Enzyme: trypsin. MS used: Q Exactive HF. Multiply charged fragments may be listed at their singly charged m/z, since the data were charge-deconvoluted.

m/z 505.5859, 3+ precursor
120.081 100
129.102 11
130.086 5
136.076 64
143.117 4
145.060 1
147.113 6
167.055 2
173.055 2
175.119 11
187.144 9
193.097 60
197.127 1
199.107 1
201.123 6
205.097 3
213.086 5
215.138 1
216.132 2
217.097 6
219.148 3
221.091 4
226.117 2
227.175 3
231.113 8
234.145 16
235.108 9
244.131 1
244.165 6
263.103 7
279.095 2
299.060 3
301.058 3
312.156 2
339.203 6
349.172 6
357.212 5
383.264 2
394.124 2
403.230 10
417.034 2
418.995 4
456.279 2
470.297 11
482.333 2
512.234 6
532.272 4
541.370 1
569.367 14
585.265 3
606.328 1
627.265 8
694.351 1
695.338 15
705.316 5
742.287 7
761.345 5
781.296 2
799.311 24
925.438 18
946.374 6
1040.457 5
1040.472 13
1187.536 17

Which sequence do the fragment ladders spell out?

Precursor: m/z 505.5859; charge: 3+; neutral mass: 1513.736 Da.

y-ion ladder, read starting at the C-terminus, from H2O plus a proton (19.018):
y1 147.113: +128.095 = K
y2 234.145: +87.032 = S
y3 349.172: +115.027 = D
y4 512.234: +163.062 = Y
y5 627.265: +115.031 = D
y6 742.287: +115.022 = D
y7 799.311: +57.024 = G
y8 946.374: +147.063 = F
MH+ - last y ion: 568.37 = an unassigned stretch

The b series is read from the N-terminus and starts from a proton (1.007):
b2 244.131: +243.124 = perhaps D + K, or R + S (order unknown)
b3 357.212: +113.081 = L/I
b4 470.297: +113.085 = L/I
b5 569.367: +99.070 = V

So far the sequence reads [243.124 Da]LLVFGDDYDSK, with masses in place of the unread parts. Mass does not tell L from I, so L stands for either.

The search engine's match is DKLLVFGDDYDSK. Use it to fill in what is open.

Gap 243.124 -> DK (243.122)
Whole peptide: calculated 1513.730 Da, measured 1513.736.

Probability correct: 99%
Annotation: F immonium at 120.081, Y immonium at 136.076, y7 at 799.311, y2 at 234.145, b5 at 569.367, b4 at 470.297, y1-H2O at 129.102, y5 at 627.265, y6 at 742.287, y1 at 147.113, y3 at 349.172, y8 at 946.374, y4 at 512.234, b3-H2O at 339.203, b3 at 357.212, y1-NH3 at 130.086, int LL at 227.175, int FG at 205.097, a2 at 216.132, b2-H2O at 226.117, int DDY at 394.124, y7-H2O at 781.296, int GD at 173.055, int GD-CO at 145.060, a5 at 541.370, b2 at 244.131